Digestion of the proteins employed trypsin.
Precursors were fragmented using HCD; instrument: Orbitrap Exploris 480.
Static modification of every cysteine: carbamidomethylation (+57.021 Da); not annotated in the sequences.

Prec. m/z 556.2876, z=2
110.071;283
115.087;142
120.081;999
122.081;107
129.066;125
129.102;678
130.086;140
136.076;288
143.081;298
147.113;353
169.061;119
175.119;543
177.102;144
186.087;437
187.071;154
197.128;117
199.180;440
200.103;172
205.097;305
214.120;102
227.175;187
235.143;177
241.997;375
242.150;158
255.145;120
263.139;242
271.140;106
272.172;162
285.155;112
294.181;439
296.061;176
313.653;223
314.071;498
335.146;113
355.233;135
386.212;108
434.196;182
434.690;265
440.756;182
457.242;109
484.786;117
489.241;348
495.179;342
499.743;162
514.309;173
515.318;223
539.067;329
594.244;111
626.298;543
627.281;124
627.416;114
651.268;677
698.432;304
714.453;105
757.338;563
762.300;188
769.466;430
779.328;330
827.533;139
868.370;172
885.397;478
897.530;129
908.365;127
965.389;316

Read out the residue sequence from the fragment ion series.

A neutral mass of 1110.561 Da follows from the precursor at m/z 556.2876 with charge 2+.

y ions: C-terminus first, starting mass water plus a proton (19.018):
y1 175.119: +156.101 = R
y? 489.241: +314.122 = tentatively Q + W, order unknown
y? 626.298: +137.057 = H
y? 757.338: +131.040 = M
y? 885.397: +128.059 = Q
From: last y ion; to: whole peptide (MH+); difference: 226.17 = a mass that would fit L/I + L/I

Series: b; read from: N-terminus; start: a proton (1.007):
b2 227.175: +226.168 = a mass that would fit L/I + L/I
b3 355.233: +128.058 = Q

So far the sequence reads <gap 226.168>QMH<gap 314.122>R, with masses in place of the unread parts.

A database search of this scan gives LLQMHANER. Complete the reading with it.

LL accounts for the 226.168 gap (calc. 226.168).
ANE accounts for the 314.122 gap (calc. 314.123).
The whole peptide comes to 1110.560 Da, against 1110.561 measured.

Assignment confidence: near certain
Assignments: y1 +R (175.12); y4 +ANE (489.24); y5 +H (626.30); y5(2+) (313.65); y6 +M (757.34); y7 +Q (885.40); y8(2+) +L (499.74); b2 +LL (227.18); b3 +Q (355.23); y7-NH3 (868.37); y7-H2O(2+) (434.20); y7-NH3(2+) (434.69); a2 (199.18); immonium H (110.07)
Likely co-fragmented peptide: FGEQGVCCR, charge 2, m/z 556.73; its peaks: b2 (205.10); y2 (335.15); y3 (495.18); y4 (594.24); y5 (651.27); y6 (779.33); y7 (908.37); y8 (965.39)